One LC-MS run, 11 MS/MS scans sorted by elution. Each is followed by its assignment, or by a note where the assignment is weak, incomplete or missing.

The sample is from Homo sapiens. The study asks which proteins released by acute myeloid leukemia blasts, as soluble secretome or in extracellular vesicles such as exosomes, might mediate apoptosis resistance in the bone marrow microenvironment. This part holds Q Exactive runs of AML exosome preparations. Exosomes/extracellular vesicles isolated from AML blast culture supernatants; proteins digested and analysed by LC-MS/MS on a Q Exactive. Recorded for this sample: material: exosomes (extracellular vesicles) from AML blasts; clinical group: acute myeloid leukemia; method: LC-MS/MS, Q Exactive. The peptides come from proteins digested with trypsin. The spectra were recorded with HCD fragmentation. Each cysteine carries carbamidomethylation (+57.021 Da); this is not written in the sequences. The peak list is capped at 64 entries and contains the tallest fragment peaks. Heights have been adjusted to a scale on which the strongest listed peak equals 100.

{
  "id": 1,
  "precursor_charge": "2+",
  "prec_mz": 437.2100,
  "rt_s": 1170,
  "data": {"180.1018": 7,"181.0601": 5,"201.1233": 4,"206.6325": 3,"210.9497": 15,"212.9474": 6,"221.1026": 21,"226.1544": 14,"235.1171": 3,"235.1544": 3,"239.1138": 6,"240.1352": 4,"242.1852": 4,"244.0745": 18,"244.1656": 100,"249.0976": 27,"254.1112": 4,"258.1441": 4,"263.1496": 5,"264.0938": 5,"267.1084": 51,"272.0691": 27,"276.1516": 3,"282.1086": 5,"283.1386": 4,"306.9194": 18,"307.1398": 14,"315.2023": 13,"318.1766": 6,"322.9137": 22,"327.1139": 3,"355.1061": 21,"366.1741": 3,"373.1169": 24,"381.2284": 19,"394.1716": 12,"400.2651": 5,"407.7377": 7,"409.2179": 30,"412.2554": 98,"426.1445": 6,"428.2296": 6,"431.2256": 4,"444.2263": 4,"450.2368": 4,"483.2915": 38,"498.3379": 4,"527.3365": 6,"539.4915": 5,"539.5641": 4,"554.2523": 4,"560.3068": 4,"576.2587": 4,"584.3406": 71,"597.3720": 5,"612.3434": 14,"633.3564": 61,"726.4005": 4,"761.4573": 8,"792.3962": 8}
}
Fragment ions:
* 244.17 = y2
* 315.20 = y3
* 412.26 = y4
* 206.63 = y4^2+
* 483.29 = y5
* 584.34 = y6
* 226.15 = y2-18
* 272.07 = b2-18
* 373.12 = b3-18
* 240.14 = int APA
Top candidate: ECTAPAPK
Estimated probability: 99%
Runners-up: none close
Precursor mass error: -0.9 ppm
Explained intensity: 43%
Cleavages seen: 5 of 7
Source protein: Netrin receptor UNC5C (UNC5C, O95185)
Location: 339-346

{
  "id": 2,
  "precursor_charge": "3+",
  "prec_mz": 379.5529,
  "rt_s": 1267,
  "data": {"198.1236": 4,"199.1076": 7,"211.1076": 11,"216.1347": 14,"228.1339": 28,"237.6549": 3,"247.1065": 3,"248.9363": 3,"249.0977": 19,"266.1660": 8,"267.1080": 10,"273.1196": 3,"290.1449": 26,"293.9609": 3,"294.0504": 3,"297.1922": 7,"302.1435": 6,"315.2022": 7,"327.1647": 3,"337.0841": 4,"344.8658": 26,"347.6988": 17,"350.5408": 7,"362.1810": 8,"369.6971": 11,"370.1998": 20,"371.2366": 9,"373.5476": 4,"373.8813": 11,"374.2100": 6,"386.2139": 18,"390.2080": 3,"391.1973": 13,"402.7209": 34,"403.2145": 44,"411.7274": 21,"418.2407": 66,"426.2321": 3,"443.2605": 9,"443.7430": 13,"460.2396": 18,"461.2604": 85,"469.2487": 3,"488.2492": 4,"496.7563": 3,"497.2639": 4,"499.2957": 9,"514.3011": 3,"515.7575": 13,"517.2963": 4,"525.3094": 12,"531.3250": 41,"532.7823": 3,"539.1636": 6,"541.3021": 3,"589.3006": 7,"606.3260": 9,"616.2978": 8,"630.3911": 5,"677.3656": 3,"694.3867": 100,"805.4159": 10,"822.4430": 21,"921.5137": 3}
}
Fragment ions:
* 290.14 = y2
* 418.24 = y3
* 531.33 = y4
* 266.17 = y4^2+
* 694.39 = y5
* 347.70 = y5^2+
* 822.44 = y6
* 411.73 = y6^2+
* 921.51 = y7
* 461.26 = y7^2+
* 525.31 = y8^2+
* 350.54 = y8^3+
* 216.13 = b2
* 315.20 = b3
* 443.26 = b4
* 606.33 = b5
* 273.12 = y2-17
* 514.30 = y4-17
* 677.37 = y5-17
* 805.42 = y6-17
* 402.72 = y6-18^2+
* 403.21 = y6-17^2+
* 198.12 = b2-18
* 199.11 = b2-17
* 297.19 = b3-18
* 426.23 = b4-17
* 589.30 = b5-17
* 373.55 = precursor-18^3+
* 228.13 = int VQ
* 391.20 = int VQY
Top candidate: SKVQYLKDR
Estimated probability: 99%
Runners-up: none close
Precursor mass error: +1.7 ppm
Explained intensity: 69%
Cleavages seen: 7 of 8
Source protein: Chitinase-3-like protein 1 (CHI3L1, P36222)
Location: 336-344

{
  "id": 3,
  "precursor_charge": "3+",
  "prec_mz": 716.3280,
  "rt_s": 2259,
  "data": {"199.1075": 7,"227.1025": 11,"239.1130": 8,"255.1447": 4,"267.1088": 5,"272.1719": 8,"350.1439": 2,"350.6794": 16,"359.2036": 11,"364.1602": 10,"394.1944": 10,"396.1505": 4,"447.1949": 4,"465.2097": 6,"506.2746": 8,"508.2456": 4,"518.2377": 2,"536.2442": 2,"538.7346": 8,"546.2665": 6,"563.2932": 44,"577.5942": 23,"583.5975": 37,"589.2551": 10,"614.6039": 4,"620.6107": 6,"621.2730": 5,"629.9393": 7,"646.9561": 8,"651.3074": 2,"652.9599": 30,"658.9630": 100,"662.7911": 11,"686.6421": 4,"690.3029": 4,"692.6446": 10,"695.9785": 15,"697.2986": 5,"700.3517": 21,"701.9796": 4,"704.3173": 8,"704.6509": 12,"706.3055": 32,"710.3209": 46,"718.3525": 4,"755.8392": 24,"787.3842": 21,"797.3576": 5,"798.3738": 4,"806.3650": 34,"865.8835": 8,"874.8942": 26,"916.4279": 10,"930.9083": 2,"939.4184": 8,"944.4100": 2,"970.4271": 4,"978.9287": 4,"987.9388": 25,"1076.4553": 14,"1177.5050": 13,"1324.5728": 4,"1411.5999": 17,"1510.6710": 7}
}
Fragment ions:
* 272.17 = y2
* 359.20 = y3
* 506.27 = y4
* 563.29 = y5
* 700.35 = y6
* 350.68 = y6^2+
* 787.38 = y7
* 394.19 = y7^2+
* 916.43 = y8
* 1076.46 = y9
* 538.73 = y9^2+
* 1177.51 = y10
* 589.26 = y10^2+
* 1324.57 = y11
* 662.79 = y11^2+
* 1411.60 = y12
* 706.31 = y12^2+
* 1510.67 = y13
* 755.84 = y13^2+
* 806.37 = y14^2+
* 874.89 = y15^2+
* 939.42 = y16^2+
* 987.94 = y17^2+
* 658.96 = y17^3+
* 692.64 = y18^3+
* 536.24 = b5
* 255.14 = y2-17
* 546.27 = y5-17
* 697.30 = y12-18^2+
* 797.36 = y14-18^2+
* 865.88 = y15-18^2+
* 930.91 = y16-17^2+
* 978.93 = y17-18^2+
* 518.24 = b5-18
* 718.35 = b7-18
* 710.32 = precursor-18^3+
* 199.11 = int TP
* 227.10 = int PE
* 239.11 = int HT
* 267.11 = int EH
* 364.16 = int PEH
* 465.21 = int TPEH
* 651.31 = int PEHTVS
Top candidate: ATPEHTVSFTCESHGFSPR
Estimated probability: 80%
Runners-up: ATPQ(+0.98)HTVSFTCESHGFSPR, probability 10%
Different peptides fit this precursor.

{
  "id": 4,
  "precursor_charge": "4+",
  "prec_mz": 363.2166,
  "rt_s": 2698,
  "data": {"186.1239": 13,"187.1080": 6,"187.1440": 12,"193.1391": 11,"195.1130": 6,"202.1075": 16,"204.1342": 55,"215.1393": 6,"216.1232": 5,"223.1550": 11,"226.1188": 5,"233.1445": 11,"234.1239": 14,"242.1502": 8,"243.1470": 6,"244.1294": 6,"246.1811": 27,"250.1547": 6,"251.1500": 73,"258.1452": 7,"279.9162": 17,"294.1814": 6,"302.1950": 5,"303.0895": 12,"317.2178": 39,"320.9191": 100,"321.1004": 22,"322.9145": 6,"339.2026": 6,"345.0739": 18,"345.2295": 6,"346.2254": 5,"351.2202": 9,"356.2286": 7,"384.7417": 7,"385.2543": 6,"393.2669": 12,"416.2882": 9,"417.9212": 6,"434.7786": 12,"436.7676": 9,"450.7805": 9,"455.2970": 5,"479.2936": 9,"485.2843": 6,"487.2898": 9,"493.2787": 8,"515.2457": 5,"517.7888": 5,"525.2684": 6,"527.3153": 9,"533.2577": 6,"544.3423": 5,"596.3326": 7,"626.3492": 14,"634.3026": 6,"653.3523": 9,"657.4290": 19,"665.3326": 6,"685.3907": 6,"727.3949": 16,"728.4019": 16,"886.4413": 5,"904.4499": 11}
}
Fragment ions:
* 204.13 = y2
* 317.22 = y3
* 416.29 = y4
* 544.34 = y5
* 657.43 = y6
* 393.27 = y7^2+
* 450.78 = y8^2+
* 479.29 = y9^2+
* 251.15 = b2
* 493.28 = b4
* 665.33 = b6
* 517.79 = b9^2+
* 186.12 = y2-18
* 187.11 = y2-17
* 527.32 = y5-17
* 346.23 = b3-18
* 223.16 = a2
Top candidate: LHLEGN(+0.98)KLQVLGK
Estimated probability: 99%
Runners-up: none close
Precursor mass error: +1.5 ppm
Explained intensity: 36%
Cleavages seen: 9 of 12
Source protein: Leucine-rich alpha-2-glycoprotein (LRG1, P02750)
Location: 217-229

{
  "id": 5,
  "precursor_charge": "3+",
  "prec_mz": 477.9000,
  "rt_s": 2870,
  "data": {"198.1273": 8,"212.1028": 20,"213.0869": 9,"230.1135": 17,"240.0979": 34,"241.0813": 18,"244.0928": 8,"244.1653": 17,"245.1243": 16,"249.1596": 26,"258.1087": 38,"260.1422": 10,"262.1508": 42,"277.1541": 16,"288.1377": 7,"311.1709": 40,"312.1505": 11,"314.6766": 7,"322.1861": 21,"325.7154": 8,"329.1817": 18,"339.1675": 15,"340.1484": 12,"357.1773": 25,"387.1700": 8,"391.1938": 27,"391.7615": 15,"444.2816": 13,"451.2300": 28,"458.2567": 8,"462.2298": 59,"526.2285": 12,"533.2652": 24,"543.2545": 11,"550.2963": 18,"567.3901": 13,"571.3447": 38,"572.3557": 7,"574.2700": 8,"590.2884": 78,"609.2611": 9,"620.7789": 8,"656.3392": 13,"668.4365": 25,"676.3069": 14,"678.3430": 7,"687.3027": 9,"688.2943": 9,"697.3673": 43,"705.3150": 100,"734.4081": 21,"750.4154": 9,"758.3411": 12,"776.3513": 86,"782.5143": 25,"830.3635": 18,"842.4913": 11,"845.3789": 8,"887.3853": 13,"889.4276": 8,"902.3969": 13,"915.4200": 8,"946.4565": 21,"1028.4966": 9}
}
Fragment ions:
* 262.15 = y2
* 391.19 = y3
* 462.23 = y4
* 533.27 = y5
* 590.29 = y6
* 705.32 = y7
* 776.35 = y8
* 889.43 = y9
* 258.11 = b2
* 357.18 = b3
* 543.25 = b4
* 656.34 = b5
* 245.12 = y2-17
* 687.30 = y7-18
* 688.29 = y7-17
* 758.34 = y8-18
* 240.10 = b2-18
* 241.08 = b2-17
* 339.17 = b3-18
* 340.15 = b3-17
* 526.23 = b4-17
* 230.11 = a2
* 329.18 = a3
* 244.09 = int AN(+0.98)G
Top candidate: QEVWLAN(+0.98)GAAESR
Estimated probability: 99%
Runners-up: none close
Precursor mass error: -0.6 ppm
Explained intensity: 53%
Cleavages seen: 10 of 12
Source protein: Ribonuclease T2 (RNASET2, O00584)
Location: 224-236

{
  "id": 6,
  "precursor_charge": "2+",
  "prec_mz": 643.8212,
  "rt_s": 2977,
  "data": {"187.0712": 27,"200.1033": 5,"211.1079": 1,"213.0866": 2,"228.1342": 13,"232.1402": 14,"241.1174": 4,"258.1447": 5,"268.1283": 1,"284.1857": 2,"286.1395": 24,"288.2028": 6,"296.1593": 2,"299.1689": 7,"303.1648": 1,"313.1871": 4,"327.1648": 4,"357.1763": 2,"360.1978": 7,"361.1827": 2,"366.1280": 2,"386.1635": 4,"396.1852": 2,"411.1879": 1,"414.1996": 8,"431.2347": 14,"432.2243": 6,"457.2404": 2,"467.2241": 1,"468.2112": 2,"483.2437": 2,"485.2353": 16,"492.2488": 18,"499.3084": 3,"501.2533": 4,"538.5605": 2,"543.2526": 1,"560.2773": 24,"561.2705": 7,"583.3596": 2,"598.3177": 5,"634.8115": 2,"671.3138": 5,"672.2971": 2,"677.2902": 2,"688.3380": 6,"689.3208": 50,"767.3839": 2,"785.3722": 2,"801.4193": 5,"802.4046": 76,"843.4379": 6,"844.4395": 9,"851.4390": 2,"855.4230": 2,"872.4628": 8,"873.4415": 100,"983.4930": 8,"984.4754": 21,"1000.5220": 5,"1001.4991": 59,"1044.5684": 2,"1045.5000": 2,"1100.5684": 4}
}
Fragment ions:
* 232.14 = y2
* 360.20 = y3
* 431.23 = y4
* 560.28 = y5
* 689.32 = y6
* 802.40 = y7
* 873.44 = y8
* 1001.50 = y9
* 501.25 = y9^2+
* 1100.57 = y10
* 187.07 = b2
* 286.14 = b3
* 414.20 = b4
* 485.24 = b5
* 598.32 = b6
* 543.25 = y5-17
* 671.31 = y6-18
* 672.30 = y6-17
* 785.37 = y7-17
* 855.42 = y8-18
* 983.49 = y9-18
* 984.48 = y9-17
* 492.25 = y9-18^2+
* 268.13 = b3-18
* 396.19 = b4-18
* 467.22 = b5-18
* 468.21 = b5-17
* 258.14 = a3
* 457.24 = a5
* 634.81 = precursor-18^2+
* 200.10 = int QA
* 228.13 = int VQ
* 299.17 = int AVQ
* 313.19 = int QAL
* 386.16 = int EAQG
Top candidate: DAVQALQ(+0.98)EAQGR
Estimated probability: 80%
Runners-up: DAVQALQEAQ(+0.98)GR, probability 15%
The fragments leave the site open.
Source protein: C-type lectin domain family 11 member A (CLEC11A, Q9Y240)
Location: 155-166

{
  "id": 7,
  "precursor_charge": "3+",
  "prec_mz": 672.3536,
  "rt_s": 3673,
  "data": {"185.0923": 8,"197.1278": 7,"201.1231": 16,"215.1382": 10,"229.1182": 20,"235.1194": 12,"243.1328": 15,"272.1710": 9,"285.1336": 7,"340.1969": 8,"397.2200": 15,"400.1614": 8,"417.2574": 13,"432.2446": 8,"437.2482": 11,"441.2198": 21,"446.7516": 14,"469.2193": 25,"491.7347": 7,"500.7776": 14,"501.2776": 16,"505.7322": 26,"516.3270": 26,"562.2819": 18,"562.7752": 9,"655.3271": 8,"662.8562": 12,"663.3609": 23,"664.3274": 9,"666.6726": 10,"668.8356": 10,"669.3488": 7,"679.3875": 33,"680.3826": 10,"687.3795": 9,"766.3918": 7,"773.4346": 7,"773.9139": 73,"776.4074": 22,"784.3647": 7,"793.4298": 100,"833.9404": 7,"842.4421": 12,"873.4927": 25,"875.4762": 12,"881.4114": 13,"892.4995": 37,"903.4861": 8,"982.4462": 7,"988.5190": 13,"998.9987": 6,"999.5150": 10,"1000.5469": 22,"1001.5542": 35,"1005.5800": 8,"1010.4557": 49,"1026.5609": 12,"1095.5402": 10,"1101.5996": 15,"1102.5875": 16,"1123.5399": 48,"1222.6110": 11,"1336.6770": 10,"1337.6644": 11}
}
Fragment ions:
* 417.26 = y3
* 516.33 = y4
* 679.39 = y5
* 340.20 = y5^2+
* 793.43 = y6
* 397.22 = y6^2+
* 892.50 = y7
* 446.75 = y7^2+
* 1005.58 = y8
* 773.91 = y13^2+
* 842.44 = y14^2+
* 185.09 = b2
* 469.22 = b4
* 766.39 = b7
* 881.41 = b8
* 1010.46 = b9
* 505.73 = b9^2+
* 1123.54 = b10
* 562.28 = b10^2+
* 1222.61 = b11
* 668.84 = b12^2+
* 776.41 = y6-17
* 875.48 = y7-17
* 833.94 = y14-17^2+
* 1095.54 = a10
* 666.67 = precursor-17^3+
* 201.12 = int LS
* 215.14 = int EL-28
* 235.12 = int HP
* 243.13 = int EL
* 285.13 = int FH
* 655.33 = int PLSDEL
Top candidate: PSFHPLSDELVNYVNKR
Estimated probability: 99%
Runners-up: none close
Precursor mass error: +5.8 ppm
Explained intensity: 63%
Cleavages seen: 11 of 16
Source protein: Cathepsin B (CTSB, P07858)
Location: 21-37

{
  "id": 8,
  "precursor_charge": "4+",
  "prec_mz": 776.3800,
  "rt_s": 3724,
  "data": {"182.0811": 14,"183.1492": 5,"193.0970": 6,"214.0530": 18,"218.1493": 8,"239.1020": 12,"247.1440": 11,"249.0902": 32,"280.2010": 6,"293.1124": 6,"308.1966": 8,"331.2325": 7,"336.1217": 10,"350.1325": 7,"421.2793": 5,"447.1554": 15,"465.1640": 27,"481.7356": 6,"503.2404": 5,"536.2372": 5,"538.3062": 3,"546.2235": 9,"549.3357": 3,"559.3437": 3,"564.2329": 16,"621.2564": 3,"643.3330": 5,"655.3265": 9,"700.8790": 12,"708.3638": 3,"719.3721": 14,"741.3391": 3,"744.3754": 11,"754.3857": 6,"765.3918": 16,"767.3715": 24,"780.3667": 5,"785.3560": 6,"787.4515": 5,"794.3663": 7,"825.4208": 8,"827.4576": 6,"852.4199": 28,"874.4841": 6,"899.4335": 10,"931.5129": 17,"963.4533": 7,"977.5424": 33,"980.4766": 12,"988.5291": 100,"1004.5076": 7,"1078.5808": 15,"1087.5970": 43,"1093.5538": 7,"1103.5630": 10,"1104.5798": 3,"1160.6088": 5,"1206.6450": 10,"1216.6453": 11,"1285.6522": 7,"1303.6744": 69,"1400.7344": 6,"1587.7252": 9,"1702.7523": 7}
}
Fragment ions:
* 708.36 = y6
* 765.39 = y7
* 852.42 = y8
* 980.48 = y9
* 1093.55 = y10
* 1206.65 = y11
* 1303.67 = y12
* 1400.73 = y13
* 700.88 = y13^2+
* 719.37 = b7
* 1004.51 = b10
* 1103.56 = b11
* 1702.75 = b15
* 963.45 = y9-17
* 481.74 = y9-18^2+
* 308.20 = int PPI
* 421.28 = int PPII
* 549.34 = int PPIIQ
Top candidate: KYLAGADPSTVEM(+15.99)CYPPIIQSGGNYNLK
Estimated probability: 90%
Runners-up: none close
Precursor mass error: +2.3 ppm
Explained intensity: 28%
Cleavages seen: 11 of 27
Source protein: FACT complex subunit SPT16 (SUPT16H, Q9Y5B9)
Location: 229-256

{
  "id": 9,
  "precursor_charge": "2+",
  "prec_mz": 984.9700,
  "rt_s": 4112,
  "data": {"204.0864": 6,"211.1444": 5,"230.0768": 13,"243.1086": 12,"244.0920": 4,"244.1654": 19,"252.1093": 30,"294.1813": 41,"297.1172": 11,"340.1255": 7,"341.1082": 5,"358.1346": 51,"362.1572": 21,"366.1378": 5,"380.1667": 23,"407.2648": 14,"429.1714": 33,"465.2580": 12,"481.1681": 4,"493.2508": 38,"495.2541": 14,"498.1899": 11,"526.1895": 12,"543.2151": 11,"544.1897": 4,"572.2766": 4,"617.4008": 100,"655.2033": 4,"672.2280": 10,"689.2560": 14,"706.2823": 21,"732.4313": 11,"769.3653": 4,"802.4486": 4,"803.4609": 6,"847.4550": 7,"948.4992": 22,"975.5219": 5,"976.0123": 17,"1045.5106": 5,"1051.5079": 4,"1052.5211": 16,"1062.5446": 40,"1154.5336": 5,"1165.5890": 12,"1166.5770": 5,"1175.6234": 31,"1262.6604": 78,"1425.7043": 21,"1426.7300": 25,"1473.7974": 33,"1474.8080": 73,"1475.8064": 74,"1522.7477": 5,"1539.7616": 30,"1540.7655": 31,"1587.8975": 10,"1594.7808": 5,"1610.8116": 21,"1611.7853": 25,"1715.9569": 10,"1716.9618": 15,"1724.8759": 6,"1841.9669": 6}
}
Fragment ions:
* 294.18 = y2
* 407.26 = y3
* 617.40 = y5
* 732.43 = y6
* 847.46 = y7
* 948.50 = y8
* 1062.54 = y9
* 1175.62 = y10
* 1262.66 = y11
* 1539.76 = y13
* 1610.81 = y14
* 230.08 = b2
* 358.13 = b3
* 429.17 = b4
* 543.22 = b5
* 706.28 = b6
* 1045.51 = y9-17
* 1522.75 = y13-17
* 340.13 = b3-18
* 341.11 = b3-17
* 526.19 = b5-17
* 689.26 = b6-17
* 211.14 = int PL
* 244.09 = int DQ
* 1540.77 = y13 isotope
Top candidate: NDQANYSLNTDDPLIFK selected as M+1
Estimated probability: 90%
Runners-up: none close
Explained intensity: 50%
Cleavages seen: 13 of 16
Source protein: Adenosine deaminase (ADA, P00813)
Location: 285-301

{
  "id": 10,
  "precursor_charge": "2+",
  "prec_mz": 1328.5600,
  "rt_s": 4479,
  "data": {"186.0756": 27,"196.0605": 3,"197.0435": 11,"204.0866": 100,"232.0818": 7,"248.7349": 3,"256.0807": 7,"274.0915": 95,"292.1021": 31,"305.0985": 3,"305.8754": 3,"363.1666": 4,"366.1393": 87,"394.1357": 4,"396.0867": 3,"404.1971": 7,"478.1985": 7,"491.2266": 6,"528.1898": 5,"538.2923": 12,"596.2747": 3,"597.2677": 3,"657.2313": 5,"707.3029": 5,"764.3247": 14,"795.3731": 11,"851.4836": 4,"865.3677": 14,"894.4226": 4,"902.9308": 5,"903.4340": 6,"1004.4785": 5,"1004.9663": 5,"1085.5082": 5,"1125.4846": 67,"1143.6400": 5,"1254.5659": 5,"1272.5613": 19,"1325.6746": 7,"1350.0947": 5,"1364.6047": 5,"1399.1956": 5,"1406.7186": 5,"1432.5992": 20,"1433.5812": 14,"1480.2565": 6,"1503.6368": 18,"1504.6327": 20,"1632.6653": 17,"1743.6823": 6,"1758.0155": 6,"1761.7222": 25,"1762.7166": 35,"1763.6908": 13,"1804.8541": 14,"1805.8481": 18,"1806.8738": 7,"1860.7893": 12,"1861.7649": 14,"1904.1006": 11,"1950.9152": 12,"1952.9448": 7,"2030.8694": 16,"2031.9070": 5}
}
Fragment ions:
* 404.20 = y3
* 491.23 = y4
* 707.30 = y6
* 764.32 = y7
* 865.37 = y8
* 1125.48 = y10
* 1272.56 = y11
* 1432.60 = y12
* 1503.64 = y13
* 1632.67 = y14
* 1761.72 = y15
* 1860.79 = y16
* 2030.87 = y18
* 363.17 = b3
* 478.20 = b4
* 795.37 = b7
* 894.42 = b8
* 1254.57 = y11-18
* 1743.68 = y15-18
* 2031.91 = b18-18
* 1504.63 = y13 isotope
* 1762.72 = y15 isotope
Top candidate: YAQDFGLVEEACFPYTGTDSPCK selected as M+1
Estimated probability: 90%
Runners-up: none close
Explained intensity: 36%
Cleavages seen: 15 of 22
Source protein: Dipeptidyl peptidase 1 (CTSC, P53634)
Location: 310-332

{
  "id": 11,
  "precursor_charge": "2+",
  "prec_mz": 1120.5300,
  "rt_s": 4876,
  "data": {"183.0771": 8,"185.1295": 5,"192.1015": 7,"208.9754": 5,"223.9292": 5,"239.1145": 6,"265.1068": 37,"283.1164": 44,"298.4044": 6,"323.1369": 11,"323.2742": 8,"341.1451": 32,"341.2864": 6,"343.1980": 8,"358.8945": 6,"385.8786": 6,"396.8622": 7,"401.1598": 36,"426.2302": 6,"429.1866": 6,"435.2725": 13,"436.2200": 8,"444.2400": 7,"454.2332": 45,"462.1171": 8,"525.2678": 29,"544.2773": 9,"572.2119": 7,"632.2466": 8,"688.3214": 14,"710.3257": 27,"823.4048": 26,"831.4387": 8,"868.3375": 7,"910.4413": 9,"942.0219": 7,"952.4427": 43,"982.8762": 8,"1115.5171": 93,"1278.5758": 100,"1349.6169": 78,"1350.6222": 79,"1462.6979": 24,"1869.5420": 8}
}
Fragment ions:
* 435.27 = y3
* 710.33 = y5
* 823.40 = y6
* 952.44 = y7
* 1115.52 = y8
* 1278.58 = y9
* 1349.62 = y10
* 1462.70 = y11
* 185.13 = int LA
* 343.20 = int AGTL
* 1350.62 = y10 isotope
Top candidate: (+43.01)-FTKEAGTLAYYEICDFLR
Estimated probability: 90%
Runners-up: none close
Precursor mass error: -7.4 ppm
Explained intensity: 54%
Cleavages seen: 8 of 17
Source protein: Chitinase-3-like protein 1 (CHI3L1, P36222)
Location: 287-304